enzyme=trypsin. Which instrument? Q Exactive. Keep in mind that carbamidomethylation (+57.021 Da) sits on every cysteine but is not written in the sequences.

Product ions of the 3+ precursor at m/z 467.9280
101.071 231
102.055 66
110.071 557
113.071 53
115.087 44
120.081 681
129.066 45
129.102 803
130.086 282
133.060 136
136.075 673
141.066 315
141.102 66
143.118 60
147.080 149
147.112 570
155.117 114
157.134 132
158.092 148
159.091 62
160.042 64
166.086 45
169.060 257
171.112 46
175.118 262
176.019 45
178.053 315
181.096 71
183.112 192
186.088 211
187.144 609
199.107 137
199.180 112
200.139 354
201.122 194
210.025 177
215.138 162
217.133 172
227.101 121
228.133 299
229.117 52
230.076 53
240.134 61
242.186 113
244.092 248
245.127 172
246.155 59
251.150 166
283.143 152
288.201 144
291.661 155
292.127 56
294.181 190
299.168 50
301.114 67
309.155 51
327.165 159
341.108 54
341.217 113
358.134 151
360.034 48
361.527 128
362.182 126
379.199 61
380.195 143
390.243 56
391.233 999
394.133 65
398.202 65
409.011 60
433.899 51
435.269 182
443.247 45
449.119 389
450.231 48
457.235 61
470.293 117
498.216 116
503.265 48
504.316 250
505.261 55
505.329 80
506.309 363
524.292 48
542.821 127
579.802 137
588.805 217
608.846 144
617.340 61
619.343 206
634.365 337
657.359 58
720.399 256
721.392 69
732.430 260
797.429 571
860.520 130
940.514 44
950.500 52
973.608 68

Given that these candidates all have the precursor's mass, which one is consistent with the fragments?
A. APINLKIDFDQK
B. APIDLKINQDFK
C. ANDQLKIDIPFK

Option C.

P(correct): 0.99
Peak labels:
Q immonium	101.071
F immonium	120.081
y1-H2O+	129.102
y1-NH3+	130.086
y1+	147.112
a2+	158.092
b2-NH3+	169.060
b2+	186.088
y2+	294.181
b3+	301.114
b6-NH3++	327.165
NDQ internal	358.134
y3+	391.233
LKID internal	470.293
y4+	504.316
y9-NH3++	542.821
y10++	608.846
y5+	619.343
y11-NH3++	657.359
y6+	732.430
y7+	860.520
y8+	973.608